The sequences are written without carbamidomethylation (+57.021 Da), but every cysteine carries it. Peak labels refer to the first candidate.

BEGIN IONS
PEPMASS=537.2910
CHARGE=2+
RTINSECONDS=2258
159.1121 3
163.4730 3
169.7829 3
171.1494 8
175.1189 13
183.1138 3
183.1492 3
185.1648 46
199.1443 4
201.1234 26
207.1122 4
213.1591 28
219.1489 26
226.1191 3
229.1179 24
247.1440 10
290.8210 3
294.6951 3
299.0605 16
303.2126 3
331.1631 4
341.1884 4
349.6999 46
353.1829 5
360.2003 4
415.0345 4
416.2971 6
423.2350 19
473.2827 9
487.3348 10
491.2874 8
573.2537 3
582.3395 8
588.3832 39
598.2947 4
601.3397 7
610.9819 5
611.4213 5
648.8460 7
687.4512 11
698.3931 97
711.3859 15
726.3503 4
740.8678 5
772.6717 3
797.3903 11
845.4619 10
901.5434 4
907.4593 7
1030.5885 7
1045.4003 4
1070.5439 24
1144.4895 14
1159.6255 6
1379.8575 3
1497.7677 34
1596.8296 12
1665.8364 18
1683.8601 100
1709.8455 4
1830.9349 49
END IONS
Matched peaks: [(175.12, "y1 +R"), (360.20, "y3 +GQ"), (473.28, "y4 +I"), (601.34, "y5 +Q"), (698.39, "y6 +P"), (349.70, "y6 2+"), (845.46, "y7 +F"), (423.24, "y7 2+"), (229.12, "b2 +DL"), (341.19, "y6-NH3 2+"), (201.12, "a2")]
What it could be:
* DLFPQIGQR, probability 0.99
Modifications: none
Monoisotopic mass: 1072.5665 Da
Mass error: +0.8 ppm
Bond coverage: 6 of 8
Probably co-isolated: IVVFSVSNHEEDVVTALKR, 4+, precursor 536.30. Ions: b2 213.16, y2 303.21, y3 416.30, y4 487.33, y5 588.38, y6 687.45, y8 901.54, y9 1030.59, y10 1159.63, y13 1497.77, y14 1596.83, y15 1683.86, y16 1830.93

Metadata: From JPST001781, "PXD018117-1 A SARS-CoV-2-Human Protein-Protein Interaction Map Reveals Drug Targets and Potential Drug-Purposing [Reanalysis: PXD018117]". Tagged SARS-CoV-2 proteins expressed in human cells, affinity purified with interacting host proteins, digested and analysed by LC-MS/MS on a Q Exactive Plus; results processed with MaxQuant. Enzymatic digestion was performed using trypsin. Instrument for these spectra: Q Exactive Plus.